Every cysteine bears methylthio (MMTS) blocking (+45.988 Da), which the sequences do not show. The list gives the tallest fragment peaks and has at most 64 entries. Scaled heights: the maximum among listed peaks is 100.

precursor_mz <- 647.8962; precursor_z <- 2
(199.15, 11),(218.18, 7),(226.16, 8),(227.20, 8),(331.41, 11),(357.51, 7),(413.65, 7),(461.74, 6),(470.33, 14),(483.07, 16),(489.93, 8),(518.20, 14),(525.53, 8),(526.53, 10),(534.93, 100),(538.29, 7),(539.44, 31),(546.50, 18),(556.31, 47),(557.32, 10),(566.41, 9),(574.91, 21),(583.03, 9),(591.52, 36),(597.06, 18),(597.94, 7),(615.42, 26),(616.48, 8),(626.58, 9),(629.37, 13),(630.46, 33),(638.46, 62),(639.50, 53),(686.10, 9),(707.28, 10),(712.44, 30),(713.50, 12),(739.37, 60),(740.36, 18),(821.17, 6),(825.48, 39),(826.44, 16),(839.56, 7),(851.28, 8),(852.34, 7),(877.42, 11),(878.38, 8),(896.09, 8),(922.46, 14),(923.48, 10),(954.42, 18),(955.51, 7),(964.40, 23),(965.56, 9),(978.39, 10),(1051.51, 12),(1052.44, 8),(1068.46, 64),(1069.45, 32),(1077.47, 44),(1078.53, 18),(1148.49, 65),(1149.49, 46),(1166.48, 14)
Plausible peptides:
  LINELRPQLAK (0.99)
Modified residues: none | Theoretical neutral mass: 1293.7769 Da | Mass error: +0.8 ppm | Share of listed intensity explained: 68% | Backbone bonds with an ion: 9 of 10 | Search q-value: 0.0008 | Order not fixed by the main ion series: P7-Q8
Marked peaks: 218.18 is y(2) +AK, 556.31 is y(5) +PQL, 712.44 is y(6) +R, 825.48 is y(7) +L, 954.42 is y(8) +E, 1068.46 is y(9) +N, 534.93 is y(9) 2+, 591.52 is y(10) 2+ +I, 227.20 is b(2) +LI, 470.33 is b(4) +NE, 583.03 is b(5) +L, 739.37 is b(6) +R, 964.40 is b(8) +PQ, 1077.47 is b(9) +L, 539.44 is b(9) 2+, 1148.49 is b(10) +A, 574.91 is b(10) 2+, 538.29 is y(5)-H2O, 1051.51 is y(9)-NH3, 199.15 is a(2), 638.46 is prec-H2O 2+, 557.32 is y(5) iso1, 713.50 is y(6) iso1, 740.36 is b(6) iso1, 826.44 is y(7) iso1, 955.51 is y(8) iso1, 965.56 is b(8) iso1, 1052.44 is y(9)-NH3 iso1, 1069.45 is y(9) iso1, 1078.53 is b(9) iso1, 1149.49 is b(10) iso1

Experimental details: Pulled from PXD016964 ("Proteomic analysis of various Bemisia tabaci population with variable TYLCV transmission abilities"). This sample is of Bemisia tabaci origin. Recorded for this sample: material: whole adult insects; medium: cotton seedlings. The protein sample was treated with trypsin for digestion. Instrument | LTQ Orbitrap Velos. Fragment masses are of low resolution, good to about 0.5 m/z.